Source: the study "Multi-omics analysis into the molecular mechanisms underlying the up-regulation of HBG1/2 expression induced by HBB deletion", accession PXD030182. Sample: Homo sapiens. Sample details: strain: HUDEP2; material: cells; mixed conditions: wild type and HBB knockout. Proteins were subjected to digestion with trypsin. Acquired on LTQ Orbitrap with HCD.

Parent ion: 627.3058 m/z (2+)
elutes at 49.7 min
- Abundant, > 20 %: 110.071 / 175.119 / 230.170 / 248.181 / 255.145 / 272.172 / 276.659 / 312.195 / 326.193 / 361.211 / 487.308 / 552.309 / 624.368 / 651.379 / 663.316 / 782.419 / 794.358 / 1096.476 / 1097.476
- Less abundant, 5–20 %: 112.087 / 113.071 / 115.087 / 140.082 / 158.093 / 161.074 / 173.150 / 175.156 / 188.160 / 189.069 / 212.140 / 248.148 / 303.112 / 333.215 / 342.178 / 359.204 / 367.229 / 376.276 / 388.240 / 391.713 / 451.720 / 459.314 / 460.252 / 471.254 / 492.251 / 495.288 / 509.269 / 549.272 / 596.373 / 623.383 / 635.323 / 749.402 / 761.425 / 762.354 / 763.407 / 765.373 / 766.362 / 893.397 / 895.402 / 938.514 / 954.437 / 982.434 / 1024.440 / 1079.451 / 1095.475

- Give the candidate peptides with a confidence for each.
  [TMT6plex]-MMGNMTSPR [near certain, 99%]

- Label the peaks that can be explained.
  112.087: immonium R-NH3
158.093: y1-NH3
175.119: y1
230.170: cleaved tag
255.145: y2-NH3
272.172: y2
303.112: int. MGN
333.215: a1
342.178: y3-NH3
359.204: y3
361.211: b1
460.252: y4
492.251: b2
549.272: b3
635.323: a4
663.316: b4
762.354: y7
766.362: a5
794.358: b5
893.397: y8
895.402: b6
954.437: a7
982.434: b7

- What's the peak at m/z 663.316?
  The peak at m/z 663.316 belongs to b4, i.e. the first 4 residues (MMGN), charge 1+.

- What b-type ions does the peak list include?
  b1, b2, b3, b4, b5, b6 and b7.